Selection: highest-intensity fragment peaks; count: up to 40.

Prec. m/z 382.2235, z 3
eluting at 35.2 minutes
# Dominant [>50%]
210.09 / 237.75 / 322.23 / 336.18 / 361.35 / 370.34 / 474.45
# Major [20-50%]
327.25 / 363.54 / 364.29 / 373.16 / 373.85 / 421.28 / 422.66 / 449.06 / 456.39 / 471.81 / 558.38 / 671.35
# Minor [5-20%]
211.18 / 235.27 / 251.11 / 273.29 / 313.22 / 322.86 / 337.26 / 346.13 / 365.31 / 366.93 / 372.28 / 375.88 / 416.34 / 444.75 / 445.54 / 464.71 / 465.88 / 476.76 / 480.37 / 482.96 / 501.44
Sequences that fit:
1. KQDEGLLTIK (confident)
PTMs: none
Elemental formula: C50H89N13O17
Monoisotopic mass: 1143.6499 Da
Precursor error: -1.1 ppm
Cleavages seen: 6 of 9
Observed mass: 1143.649 Da
Ion assignments: 361.35 = y3, 474.45 = y4, 237.75 = y4++, 322.86 = y6++, 444.75 = y8++, 372.28 = b3, 501.44 = b4, 558.38 = b5, 671.35 = b6, 336.18 = b6++, 456.39 = y4-H2O

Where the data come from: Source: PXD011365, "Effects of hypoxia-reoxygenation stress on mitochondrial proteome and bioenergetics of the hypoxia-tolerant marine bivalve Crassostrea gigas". Organism: Magallana gigas. Experimental condition: material: gill mitochondria. Proteins were digested with trypsin. Fragmentation technique: CID. The fragment scans are low resolution (about ±0.5 m/z).